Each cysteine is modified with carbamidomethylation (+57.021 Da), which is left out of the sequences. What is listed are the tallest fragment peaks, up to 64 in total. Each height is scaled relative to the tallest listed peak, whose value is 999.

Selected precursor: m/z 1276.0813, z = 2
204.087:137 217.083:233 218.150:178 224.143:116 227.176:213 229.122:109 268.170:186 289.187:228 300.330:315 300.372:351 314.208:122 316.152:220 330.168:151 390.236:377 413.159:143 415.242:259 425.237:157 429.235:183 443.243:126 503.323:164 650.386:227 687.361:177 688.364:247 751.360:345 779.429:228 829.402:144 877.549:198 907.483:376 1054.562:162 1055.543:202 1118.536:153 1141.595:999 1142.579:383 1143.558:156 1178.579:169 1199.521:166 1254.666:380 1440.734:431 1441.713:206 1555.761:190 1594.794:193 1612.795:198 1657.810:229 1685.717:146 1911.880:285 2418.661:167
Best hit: LISEVDS(ph)DGDGEISFQEFLTAAK [very strong]
Modifications: phosphorylation on S7
Elemental formula: C108H168N25O44P
Share of listed intensity explained: 58%
Cleavages seen: 16 of 22
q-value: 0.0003
Taxon: Homo sapiens
Neutral mass: 2550.148 Da
Peak annotations:
1141.595 y10
1440.734 y13
1254.666 y11
390.236 y4
907.483 y8
1911.880 y18-H3PO4
217.083 internal SE
779.429 y7
289.187 y3
650.386 y6
316.152 internal SEV
227.176 b2
1612.795 y15
1594.794 y15-H2O
1555.761 y14
429.235 internal ISEV
218.150 y2
1199.521 b12-H3PO4
503.323 y5
1054.562 y9
425.237 b4-H2O
330.168 internal ISE
443.243 b4
314.208 b3

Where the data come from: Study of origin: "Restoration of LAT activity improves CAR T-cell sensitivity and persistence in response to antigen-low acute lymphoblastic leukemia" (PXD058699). Species: Homo sapiens. Sample details: strain: Jurkat (CD22BBz CAR clone) co-incubated with NALM6; material: cells; time: 15 min co-incubation; extract: phosphopeptides (TiO2 and Fe-NTA enrichment); fraction: high pH fraction 11. Digestion protease: trypsin. Recorded with HCD fragmentation (instrument: Q Exactive HF-X).